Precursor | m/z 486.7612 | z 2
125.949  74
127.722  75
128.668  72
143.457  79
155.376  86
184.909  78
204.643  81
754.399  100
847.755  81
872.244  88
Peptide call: no confident match
Observed mass: 971.508 Da

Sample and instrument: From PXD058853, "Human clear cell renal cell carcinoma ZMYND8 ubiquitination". Sample origin: Homo sapiens. The study asks how the ubiquitin ligase adaptor SPOP modifies ZMYND8 in clear cell renal cell carcinoma and drives mTOR inhibitor resistance. For this dataset, tagged ZMYND8 was co-expressed with ubiquitin and SPOP in 293T cells and immunopurified (anti-HA or anti-Flag) to map ubiquitination sites. Sample details: strain: HEK293T; material: cell lysate immunoprecipitate; genotype: overexpression of tagged ZMYND8, ubiquitin and SPOP. The protease here was trypsin. Run on LTQ Orbitrap Elite. The software merged each recognised isotope cluster into one peak at charge 1.